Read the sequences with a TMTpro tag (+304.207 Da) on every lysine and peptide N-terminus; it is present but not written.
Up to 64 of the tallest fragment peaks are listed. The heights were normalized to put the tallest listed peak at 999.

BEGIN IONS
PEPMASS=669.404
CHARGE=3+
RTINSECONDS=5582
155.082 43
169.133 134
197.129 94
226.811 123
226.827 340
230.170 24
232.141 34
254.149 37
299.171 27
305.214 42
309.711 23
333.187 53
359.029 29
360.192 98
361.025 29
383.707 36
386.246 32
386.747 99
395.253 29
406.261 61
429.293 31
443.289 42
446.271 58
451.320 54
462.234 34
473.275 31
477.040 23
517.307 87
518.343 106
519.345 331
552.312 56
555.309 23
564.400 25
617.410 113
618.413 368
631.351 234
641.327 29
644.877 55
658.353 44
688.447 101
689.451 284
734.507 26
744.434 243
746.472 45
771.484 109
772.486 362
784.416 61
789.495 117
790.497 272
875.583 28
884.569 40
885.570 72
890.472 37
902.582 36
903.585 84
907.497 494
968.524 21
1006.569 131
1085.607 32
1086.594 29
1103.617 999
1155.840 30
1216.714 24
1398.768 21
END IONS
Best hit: TLVATLPVYLNALTGR, 0.99
Chemical formula: C86[13C]7H157N21[15N]2O25
Theoretical neutral mass: 2005.1897 Da
Share of listed intensity explained: 71%
Backbone bonds with an ion: 14 of 15
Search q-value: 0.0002
Observed mass: 2005.190 Da
Stretches of unproven order: G15-R16
Annotation:
169.13 int(PV-CO)
197.13 int(PV)
232.14 y2
299.17 int(LNA)
305.21 tag ion
333.19 y3
360.19 int(PVY)
406.26 b1
446.27 y4
462.23 int(YLNA)
473.28 int(LPVY)
517.31 y5
519.35 b2
552.31 y10 2+
618.41 b3
631.35 y6
658.35 int(PVYLNA)
689.45 b4
744.43 y7
772.49 b5-H2O
790.50 b5
875.58 a6
885.57 b6-H2O
890.47 y8-NH3
903.59 b6
907.50 y8
1006.57 y9
1085.61 y10-H2O
1086.59 y10-NH3
1103.62 y10

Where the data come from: Sample source (organism): Bdellovibrio bacteriovorus HD100. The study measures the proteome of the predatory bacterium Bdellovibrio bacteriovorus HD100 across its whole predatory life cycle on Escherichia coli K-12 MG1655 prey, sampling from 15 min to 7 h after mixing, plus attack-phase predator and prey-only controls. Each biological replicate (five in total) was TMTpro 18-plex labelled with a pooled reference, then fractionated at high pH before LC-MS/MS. Digestion: trypsin. Recorded on Orbitrap Fusion Lumos.